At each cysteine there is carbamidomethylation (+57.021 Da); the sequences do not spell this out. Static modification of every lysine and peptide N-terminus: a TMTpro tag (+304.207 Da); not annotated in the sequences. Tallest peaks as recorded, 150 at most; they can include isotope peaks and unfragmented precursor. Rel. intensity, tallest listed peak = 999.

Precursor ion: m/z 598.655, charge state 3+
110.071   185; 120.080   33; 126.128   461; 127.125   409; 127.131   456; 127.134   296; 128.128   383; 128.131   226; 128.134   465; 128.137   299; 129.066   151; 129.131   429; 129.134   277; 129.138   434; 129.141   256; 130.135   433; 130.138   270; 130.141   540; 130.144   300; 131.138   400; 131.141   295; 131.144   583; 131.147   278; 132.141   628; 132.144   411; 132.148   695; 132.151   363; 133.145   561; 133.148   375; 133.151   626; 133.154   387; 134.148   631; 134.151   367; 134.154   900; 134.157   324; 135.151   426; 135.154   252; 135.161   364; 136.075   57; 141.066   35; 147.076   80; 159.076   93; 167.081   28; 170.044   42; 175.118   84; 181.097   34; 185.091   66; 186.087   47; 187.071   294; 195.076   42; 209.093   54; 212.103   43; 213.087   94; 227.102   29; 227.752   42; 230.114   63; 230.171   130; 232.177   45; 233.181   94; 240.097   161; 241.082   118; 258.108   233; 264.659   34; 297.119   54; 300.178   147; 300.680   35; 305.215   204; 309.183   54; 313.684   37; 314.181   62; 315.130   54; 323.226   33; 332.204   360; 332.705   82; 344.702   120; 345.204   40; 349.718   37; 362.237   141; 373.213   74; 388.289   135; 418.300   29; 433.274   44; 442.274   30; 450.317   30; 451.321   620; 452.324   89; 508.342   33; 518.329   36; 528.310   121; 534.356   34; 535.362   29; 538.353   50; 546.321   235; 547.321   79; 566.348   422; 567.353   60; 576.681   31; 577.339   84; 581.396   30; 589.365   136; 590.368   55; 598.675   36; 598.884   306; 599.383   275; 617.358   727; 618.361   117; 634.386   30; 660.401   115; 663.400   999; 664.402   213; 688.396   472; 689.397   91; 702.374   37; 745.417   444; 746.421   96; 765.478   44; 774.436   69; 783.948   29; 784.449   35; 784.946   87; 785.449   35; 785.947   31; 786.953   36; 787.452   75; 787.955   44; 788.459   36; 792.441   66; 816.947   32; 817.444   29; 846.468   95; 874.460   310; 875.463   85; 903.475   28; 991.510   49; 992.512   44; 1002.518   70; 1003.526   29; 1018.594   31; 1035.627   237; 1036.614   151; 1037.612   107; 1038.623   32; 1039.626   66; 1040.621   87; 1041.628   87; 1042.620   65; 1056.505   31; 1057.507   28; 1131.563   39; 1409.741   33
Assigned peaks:
mz,ion
126.128,reporter
127.125,reporter
127.131,reporter
127.134,reporter
128.128,reporter
128.131,reporter
128.134,reporter
128.137,reporter
129.066,AG internal
129.131,reporter
129.134,reporter
129.138,reporter
129.141,reporter
130.135,reporter
130.138,reporter
130.141,reporter
130.144,reporter
131.138,reporter
131.141,reporter
131.144,reporter
131.147,reporter
132.141,reporter
132.144,reporter
132.148,reporter
132.151,reporter
133.145,reporter
133.148,reporter
133.151,reporter
133.154,reporter
134.148,reporter
134.151,reporter
134.154,reporter
134.157,reporter
135.151,reporter
135.154,reporter
135.161,reporter
141.066,SA-H2O internal
159.076,SA internal
167.081,PS-H2O internal
185.091,PS internal
187.071,GE internal
209.093,EP-H2O internal
212.103,SAA-H2O internal
213.087,PD internal
227.102,EP internal
230.114,SAA internal
240.097,EQ-H2O internal
258.108,EQ internal
297.119,GEQ-H2O internal
305.215,tag ion
315.130,GEQ internal
332.204,y3++
332.705,y3++ iso1
362.237,b1
451.321,y1
452.324,y1 iso1
518.329,a3
528.310,b3-H2O
546.321,b3
547.321,b3 iso1
566.348,y2
567.353,y2 iso1
589.365,a4
590.368,a4 iso1
617.358,b4
618.361,b4 iso1
660.401,a5
663.400,y3
664.402,y3 iso1
688.396,b5
689.397,b5 iso1
745.417,b6
746.421,b6 iso1
774.436,y4-H2O
792.441,y4
846.468,a7
874.460,b7
875.463,b7 iso1
903.475,y5-NH3
1002.518,b8
1003.526,b8 iso1
1131.563,b9
Ranking: {"GPSAAGEQEPDK": 0.99}
PTMs: only the fixed ones
Theoretical neutral mass: 1792.9452 Da
Share of listed intensity explained: 84%
Bonds covered: 10 of 11
Organism: Homo sapiens
Order taken from the database: P2-S3

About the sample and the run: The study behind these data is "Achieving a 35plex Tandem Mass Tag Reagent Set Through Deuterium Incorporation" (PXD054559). organism=Homo sapiens. Experimental condition: material: cells. Digestion protease: trypsin. Fragmentation = HCD.